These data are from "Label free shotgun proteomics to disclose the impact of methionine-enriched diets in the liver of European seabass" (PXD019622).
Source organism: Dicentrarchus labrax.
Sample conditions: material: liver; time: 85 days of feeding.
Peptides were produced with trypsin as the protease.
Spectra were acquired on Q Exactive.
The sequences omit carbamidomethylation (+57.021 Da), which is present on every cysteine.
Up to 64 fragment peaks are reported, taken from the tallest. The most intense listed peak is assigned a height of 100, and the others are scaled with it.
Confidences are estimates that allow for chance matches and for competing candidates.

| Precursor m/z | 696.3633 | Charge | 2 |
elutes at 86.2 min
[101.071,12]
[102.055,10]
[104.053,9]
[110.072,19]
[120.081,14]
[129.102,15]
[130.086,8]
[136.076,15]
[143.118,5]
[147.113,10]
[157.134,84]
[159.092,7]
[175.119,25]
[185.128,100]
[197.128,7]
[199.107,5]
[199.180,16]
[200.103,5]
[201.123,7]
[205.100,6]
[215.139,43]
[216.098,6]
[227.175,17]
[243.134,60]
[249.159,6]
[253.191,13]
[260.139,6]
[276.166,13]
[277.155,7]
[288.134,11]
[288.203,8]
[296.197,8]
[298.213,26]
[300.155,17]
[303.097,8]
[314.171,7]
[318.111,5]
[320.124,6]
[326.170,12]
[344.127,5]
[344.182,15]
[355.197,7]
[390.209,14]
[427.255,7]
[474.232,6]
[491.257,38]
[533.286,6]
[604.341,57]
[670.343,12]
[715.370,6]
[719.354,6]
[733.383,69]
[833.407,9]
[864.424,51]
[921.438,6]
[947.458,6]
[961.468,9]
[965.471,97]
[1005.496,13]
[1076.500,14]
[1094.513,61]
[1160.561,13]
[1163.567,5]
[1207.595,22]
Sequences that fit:
1. ALLETMELTNTR: 0.99
PTMs: none | Chemical formula: C58H102N16O21S | Bonds covered: 10 of 11 | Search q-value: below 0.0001 | Measured neutral mass: 1390.712 Da
Peak labels: 102.055 E immonium; 104.053 M immonium; 157.134 a2; 175.119 y1; 185.128 b2; 197.128 internal LT-H2O; 199.180 internal LL-CO; 215.139 internal LT; 216.098 internal TN; 227.175 internal LL; 243.134 internal LE; 276.166 y2; 298.213 b3; 326.170 internal LET-H2O; 344.182 internal LET; 390.209 y3; 427.255 b4; 474.232 y4-NH3; 491.257 y4; 604.341 y5; 715.370 y6-H2O; 733.383 y6; 864.424 y7; 947.458 y8-H2O; 965.471 y8; 1076.500 y9-H2O; 1094.513 y9; 1207.595 y10